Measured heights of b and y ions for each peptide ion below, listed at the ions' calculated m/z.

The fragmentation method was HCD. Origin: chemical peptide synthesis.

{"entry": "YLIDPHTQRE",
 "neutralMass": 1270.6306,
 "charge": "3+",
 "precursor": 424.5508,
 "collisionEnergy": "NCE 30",
 "productMz": [384.1934,335.6670,533.2678,767.3795,277.1547,670.3267,441.7068,498.2489,432.2201,554.7909,882.4064,505.2657,304.1616],
 "h": [1000,400,370,190,150,130,100,80,60,60,50,20,10],
 "annotation": ["y6++","y5++","y4","y6","b2","y5","y7++","y8++","y3","y9++","y7","b4","y2"]}

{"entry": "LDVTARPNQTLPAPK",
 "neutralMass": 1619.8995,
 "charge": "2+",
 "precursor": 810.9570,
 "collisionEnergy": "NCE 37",
 "productMz": [244.1656,412.2554,1209.6586,147.1128,1377.7485,1096.5746,229.1183,315.2027,656.3726,1121.6426,548.7909,696.9016,995.5269,328.1867,867.4683,429.2344,525.3395,1306.7114,1293.7274,1392.7958],
 "h": [1000,230,210,160,140,130,90,80,80,80,40,40,40,30,30,20,20,20,10,10],
 "annotation": ["y2","y4","b11","y1","b13","b10","b2","y3","b6","y10","b10++","y13++","b9","b3","b8","b4","y5","b12","y12","y13"]}

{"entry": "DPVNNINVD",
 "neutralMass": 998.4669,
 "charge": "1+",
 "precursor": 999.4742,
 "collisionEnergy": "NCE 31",
 "productMz": [540.2413,653.3253,312.1554,426.1983,767.3682,213.0870,866.4366],
 "h": [1000,750,460,430,220,210,110],
 "annotation": ["b5","b6","b3","b4","b7","b2","b8"]}

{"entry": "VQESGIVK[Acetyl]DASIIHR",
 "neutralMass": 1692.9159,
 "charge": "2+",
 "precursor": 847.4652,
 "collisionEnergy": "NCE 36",
 "productMz": [981.5476,1080.6160,696.4152,811.4421,228.1343,175.1190,1466.7961,1337.7535,1250.7216,425.2619,312.1779,357.1768,625.3780,1193.7001,444.2089,538.3460],
 "h": [1000,1000,870,670,660,560,540,470,380,300,280,250,250,70,60,60],
 "annotation": ["y8","y9","y6","y7","b2","y1","y13","y12","y11","y3","y2","b3","y5","y10","b4","y4"]}

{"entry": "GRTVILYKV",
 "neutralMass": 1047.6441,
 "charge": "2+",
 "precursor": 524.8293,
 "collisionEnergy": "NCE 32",
 "productMz": [803.4774,640.4141,527.3300,246.1812,409.2445,414.2459,931.5724,118.0863,214.1299,320.7107,522.3286],
 "h": [1000,830,310,290,60,50,50,30,20,20,10],
 "annotation": ["b7","b6","b5","y2","y3","b4","b8","y1","b2","b6++","y4"]}